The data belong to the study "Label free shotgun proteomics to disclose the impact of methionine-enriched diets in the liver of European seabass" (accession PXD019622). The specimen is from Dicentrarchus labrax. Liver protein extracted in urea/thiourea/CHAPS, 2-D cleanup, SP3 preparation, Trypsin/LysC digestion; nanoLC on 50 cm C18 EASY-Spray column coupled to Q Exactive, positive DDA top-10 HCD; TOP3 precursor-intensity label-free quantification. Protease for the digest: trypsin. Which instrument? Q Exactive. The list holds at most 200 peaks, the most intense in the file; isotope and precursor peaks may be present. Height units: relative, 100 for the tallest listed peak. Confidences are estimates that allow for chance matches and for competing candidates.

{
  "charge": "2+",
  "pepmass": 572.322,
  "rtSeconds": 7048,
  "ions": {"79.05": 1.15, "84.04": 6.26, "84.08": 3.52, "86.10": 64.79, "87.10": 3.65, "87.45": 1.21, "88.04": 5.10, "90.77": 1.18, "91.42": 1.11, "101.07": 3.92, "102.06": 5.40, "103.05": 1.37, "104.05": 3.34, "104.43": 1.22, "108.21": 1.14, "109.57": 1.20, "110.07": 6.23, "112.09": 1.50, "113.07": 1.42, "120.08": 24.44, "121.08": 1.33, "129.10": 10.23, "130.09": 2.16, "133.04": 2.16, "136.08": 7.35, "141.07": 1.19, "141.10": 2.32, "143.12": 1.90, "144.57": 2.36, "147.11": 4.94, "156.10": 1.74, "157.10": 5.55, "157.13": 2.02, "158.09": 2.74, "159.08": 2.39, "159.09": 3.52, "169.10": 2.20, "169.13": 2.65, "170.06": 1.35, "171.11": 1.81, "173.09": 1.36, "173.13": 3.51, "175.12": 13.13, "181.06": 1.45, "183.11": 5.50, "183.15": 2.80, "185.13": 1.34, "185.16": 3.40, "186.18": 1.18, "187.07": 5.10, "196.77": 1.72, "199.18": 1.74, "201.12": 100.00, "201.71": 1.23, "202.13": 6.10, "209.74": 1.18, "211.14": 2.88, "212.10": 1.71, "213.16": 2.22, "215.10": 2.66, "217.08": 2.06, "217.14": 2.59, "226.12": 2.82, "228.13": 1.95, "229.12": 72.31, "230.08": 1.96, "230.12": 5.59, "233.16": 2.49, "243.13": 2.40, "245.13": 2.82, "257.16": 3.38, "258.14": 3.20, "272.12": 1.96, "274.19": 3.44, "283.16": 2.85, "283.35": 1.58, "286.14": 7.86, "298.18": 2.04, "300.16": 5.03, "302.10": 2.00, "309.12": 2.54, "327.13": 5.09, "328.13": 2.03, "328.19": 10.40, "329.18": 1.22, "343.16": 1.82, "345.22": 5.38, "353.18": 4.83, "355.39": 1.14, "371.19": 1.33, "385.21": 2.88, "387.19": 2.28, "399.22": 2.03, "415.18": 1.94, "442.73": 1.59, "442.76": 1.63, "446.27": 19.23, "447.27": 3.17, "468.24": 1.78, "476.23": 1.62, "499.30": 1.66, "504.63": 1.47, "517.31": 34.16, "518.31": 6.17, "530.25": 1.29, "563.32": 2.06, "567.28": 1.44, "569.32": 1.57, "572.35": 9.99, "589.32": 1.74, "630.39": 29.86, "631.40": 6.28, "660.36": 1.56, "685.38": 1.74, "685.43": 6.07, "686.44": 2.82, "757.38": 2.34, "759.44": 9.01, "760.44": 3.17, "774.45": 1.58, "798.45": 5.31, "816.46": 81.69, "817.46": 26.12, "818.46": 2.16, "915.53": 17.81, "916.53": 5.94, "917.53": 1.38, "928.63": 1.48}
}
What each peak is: 175.12 -> y1 | 274.19 -> y2 | 345.22 -> y3 | 446.27 -> y4 | 517.31 -> y5 | 630.39 -> y6 | 759.44 -> y7 | 816.46 -> y8 | 915.53 -> y9 | 229.12 -> b2 | 328.19 -> b3 | 385.21 -> b4 | 158.09 -> y1-NH3 | 257.16 -> y2-NH3 | 499.30 -> y5-H2O | 798.45 -> y8-H2O | 88.04 -> a1 | 201.12 -> a2 | 563.32 -> p-H2O^2 | 129.10 -> internal-VG-CO | 143.12 -> internal-AV-CO | 157.10 -> internal-VG | 157.13 -> internal-LA-CO | 159.08 -> internal-GE-CO | 171.11 -> internal-AV | 173.09 -> internal-AT | 185.13 -> internal-LA | 185.16 -> internal-LV-CO | 187.07 -> internal-GE | 213.16 -> internal-LV | 243.13 -> internal-EL | 286.14 -> internal-VGE | 300.16 -> internal-GEL | 371.19 -> internal-GELA | 399.22 -> internal-LVGE | 84.04 -> imm E-H2O | 86.10 -> imm L/I | 102.06 -> imm E | 112.09 -> imm R-NH3 | 87.10 -> imm L/I 13C | 202.13 -> a2 13C | 230.12 -> b2 13C | 447.27 -> y4 13C | 518.31 -> y5 13C | 631.40 -> y6 13C | 760.44 -> y7 13C | 817.46 -> y8 13C | 818.46 -> y8 13C2 | 916.53 -> y9 13C | 917.53 -> y9 13C2
Rank 1: DLVGELATAVR
Confidence in the match: confident, 99%
Mods: none
Intensity explained: 75%
Bond coverage: 9 of 10
Precursor neutral mass: 1142.629 Da